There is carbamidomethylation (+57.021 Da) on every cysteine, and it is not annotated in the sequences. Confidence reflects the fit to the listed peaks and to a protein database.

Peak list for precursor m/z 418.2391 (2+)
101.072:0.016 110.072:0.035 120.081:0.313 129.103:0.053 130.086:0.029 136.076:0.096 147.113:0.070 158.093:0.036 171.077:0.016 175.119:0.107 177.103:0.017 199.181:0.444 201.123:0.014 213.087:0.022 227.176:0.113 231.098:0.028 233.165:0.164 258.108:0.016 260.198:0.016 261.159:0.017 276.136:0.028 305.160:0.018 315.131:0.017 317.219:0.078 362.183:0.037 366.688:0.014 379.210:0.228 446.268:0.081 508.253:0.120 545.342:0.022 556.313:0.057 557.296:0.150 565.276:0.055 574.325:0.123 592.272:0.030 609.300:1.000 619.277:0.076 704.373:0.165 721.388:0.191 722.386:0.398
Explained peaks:
- 120.081: imm(F)
- 158.093: y1-NH3
- 175.119: y1
- 199.181: a2
- 213.087: internal TE-H2O
- 227.176: b2
- 231.098: internal TE
- 305.160: y2-NH3
- 362.183: y3-NH3
- 379.210: y3
- 508.253: y4
- 592.272: y5-NH3
- 609.300: y5
- 704.373: y6-H2O
- 722.386: y6
Proposed sequence: ILTEGFR
Confidence in the match: high
Close rivals: LLTEGFR (very low)
Leucine and isoleucine cannot be told apart here.
Modifications: none
Molecular formula: C38H62N10O11
Monoisotopic mass: 834.4600 Da
Precursor error: +4.4 ppm
Backbone bonds with an ion: 5 of 6
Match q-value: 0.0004
Measured neutral mass: 834.464 Da
Order taken from the database: G5-F6

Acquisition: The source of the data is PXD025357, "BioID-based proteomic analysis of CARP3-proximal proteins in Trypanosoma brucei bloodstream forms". Source species: Trypanosoma brucei. Recorded for this sample: material: cells; time: bloodstream form. Proteins were cut into peptides with trypsin. Which instrument? Q Exactive. Fragments with a clear isotope pattern were recalculated as singly charged ions.